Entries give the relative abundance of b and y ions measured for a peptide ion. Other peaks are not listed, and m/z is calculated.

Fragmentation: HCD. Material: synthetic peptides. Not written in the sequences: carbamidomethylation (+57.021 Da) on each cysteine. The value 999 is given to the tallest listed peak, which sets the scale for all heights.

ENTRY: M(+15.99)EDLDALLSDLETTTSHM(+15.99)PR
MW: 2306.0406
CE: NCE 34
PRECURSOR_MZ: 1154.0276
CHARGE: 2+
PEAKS
175.119 ... 74 "y1";
272.172 ... 437 "y2";
277.085 ... 521 "b2";
392.112 ... 971 "b3";
419.207 ... 243 "y3";
505.196 ... 337 "b4";
556.266 ... 198 "y4";
620.223 ... 492 "b5";
643.298 ... 187 "y5";
691.260 ... 635 "b6";
744.346 ... 241 "y6";
752.359 ... 70 "y13^2";
804.344 ... 335 "b7";
844.420 ... 67 "y15^2";
845.393 ... 209 "y7";
917.428 ... 139 "b8";
946.441 ... 362 "y8";
958.475 ... 45 "y17^2";
1075.484 ... 384 "y9";
1188.568 ... 352 "y10";
1303.595 ... 241 "y11";
1390.627 ... 999 "y12";
1503.711 ... 680 "y13";
1616.795 ... 308 "y14";
1687.832 ... 82 "y15";
1802.859 ... 51 "y16"

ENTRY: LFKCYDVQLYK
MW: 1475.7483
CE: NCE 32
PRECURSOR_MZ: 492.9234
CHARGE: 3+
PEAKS
147.113 ... 999 "y1";
261.160 ... 164 "b2";
310.176 ... 832 "y2";
325.697 ... 40 "y5^2";
414.191 ... 220 "b6^2";
423.260 ... 492 "y3";
463.726 ... 35 "b7^2";
544.758 ... 45 "y8^2";
549.285 ... 129 "b4";
551.319 ... 578 "y4";
608.805 ... 772 "y9^2";
650.387 ... 444 "y5";
665.829 ... 57 "b10^2";
682.339 ... 704 "y10^2";
712.349 ... 60 "b5";
765.414 ... 288 "y6";
827.376 ... 299 "b6";
926.444 ... 57 "b7";
928.477 ... 271 "y7";
1054.503 ... 87 "b8";
1088.508 ... 619 "y8"

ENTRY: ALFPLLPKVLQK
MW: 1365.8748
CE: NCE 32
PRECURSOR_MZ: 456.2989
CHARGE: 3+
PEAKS
147.113 ... 85 "y1";
185.128 ... 283 "b2";
244.166 ... 6 "y4^2";
275.171 ... 58 "y2";
308.213 ... 8 "y5^2";
332.197 ... 14 "b3";
356.739 ... 114 "y6^2";
388.255 ... 120 "y3";
413.281 ... 96 "y7^2";
429.250 ... 4 "b4";
469.823 ... 36 "y8^2";
487.324 ... 110 "y4";
518.350 ... 643 "y9^2";
591.884 ... 196 "y10^2";
615.419 ... 43 "y5";
712.472 ... 999 "y6";
825.556 ... 300 "y7";
938.640 ... 175 "y8";
1035.693 ... 51 "y9"

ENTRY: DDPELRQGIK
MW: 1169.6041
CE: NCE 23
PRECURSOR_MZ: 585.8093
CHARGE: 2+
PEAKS
147.113 ... 38 "y1";
231.061 ... 10 "b2";
260.197 ... 7 "y2";
317.218 ... 4 "y3";
357.735 ... 4 "y6^2";
445.277 ... 7 "y4";
456.215 ... 4 "b8^2";
457.157 ... 10 "b4";
470.782 ... 999 "y8^2";
512.757 ... 10 "b9^2";
528.296 ... 192 "y9^2";
570.241 ... 4 "b5";
601.378 ... 10 "y5";
714.462 ... 18 "y6";
726.342 ... 6 "b6";
843.505 ... 8 "y7";
911.422 ... 7 "b8";
940.557 ... 15 "y8";
1024.506 ... 29 "b9"

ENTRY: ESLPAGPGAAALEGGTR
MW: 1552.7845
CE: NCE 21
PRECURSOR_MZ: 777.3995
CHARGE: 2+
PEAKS
175.119 ... 6 "y1";
217.082 ... 10 "b2";
330.166 ... 27 "b3";
333.188 ... 4 "y3";
390.210 ... 29 "y4";
427.219 ... 7 "b4";
498.256 ... 31 "b5";
500.265 ... 12 "y11^2";
519.252 ... 21 "y5";
528.775 ... 18 "y12^2";
555.277 ... 41 "b6";
612.820 ... 999 "y14^2";
632.336 ... 21 "y6";
669.362 ... 96 "y15^2";
703.373 ... 24 "y7";
712.878 ... 3 "y16^2";
774.410 ... 44 "y8";
780.389 ... 16 "b9";
845.448 ... 9 "y9";
851.426 ... 7 "b10";
902.469 ... 6 "y10";
922.463 ... 6 "b11";
999.522 ... 90 "y11";
1056.543 ... 71 "y12";
1127.580 ... 18 "y13";
1164.589 ... 6 "b13";
1224.633 ... 75 "y14"

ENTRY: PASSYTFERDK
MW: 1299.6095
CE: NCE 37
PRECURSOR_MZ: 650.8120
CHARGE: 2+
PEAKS
147.113 ... 47 "y1";
169.097 ... 999 "b2";
256.129 ... 327 "b3";
262.140 ... 44 "y2";
343.161 ... 89 "b4";
398.203 ... 27 "y6^2";
418.241 ... 216 "y3";
479.735 ... 45 "y7^2";
506.225 ... 14 "b5";
523.251 ... 42 "y8^2";
547.283 ... 121 "y4";
566.767 ... 60 "y9^2";
577.759 ... 22 "b10^2";
602.286 ... 49 "y10^2";
607.272 ... 21 "b6";
694.352 ... 290 "y5";
795.400 ... 610 "y6";
958.463 ... 365 "y7";
1045.495 ... 364 "y8";
1132.527 ... 927 "y9";
1154.511 ... 13 "b10";
1203.564 ... 615 "y10"

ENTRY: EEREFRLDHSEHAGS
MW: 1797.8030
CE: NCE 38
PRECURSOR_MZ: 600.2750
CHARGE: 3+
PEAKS
106.050 ... 60 "y1";
163.071 ... 94 "y2";
234.108 ... 20 "y3";
259.092 ... 7 "b2";
294.125 ... 9 "y6^2";
362.654 ... 5 "y7^2";
371.167 ... 84 "y4";
415.194 ... 53 "b3";
424.206 ... 77 "b6^2";
480.749 ... 15 "b7^2";
500.210 ... 17 "y5";
538.262 ... 743 "b8^2";
544.236 ... 90 "b4";
587.242 ... 14 "y6";
606.791 ... 153 "b9^2";
628.294 ... 38 "y11^2";
650.307 ... 238 "b10^2";
691.305 ... 27 "b5";
692.816 ... 58 "y12^2";
714.829 ... 999 "b11^2";
724.301 ... 39 "y7";
783.358 ... 109 "b12^2";
847.406 ... 8 "b6";
960.490 ... 7 "b7";
1075.517 ... 39 "b8"

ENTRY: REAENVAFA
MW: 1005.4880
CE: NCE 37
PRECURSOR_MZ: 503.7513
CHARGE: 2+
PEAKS
237.123 ... 362 "y2";
243.619 ... 17 "b4^2";
286.151 ... 16 "b2";
300.640 ... 36 "b5^2";
308.160 ... 5 "y3";
350.175 ... 26 "b6^2";
357.188 ... 41 "b3";
486.231 ... 144 "b4";
600.274 ... 999 "b5";
699.342 ... 635 "b6";
770.379 ... 792 "b7";
917.448 ... 17 "b8"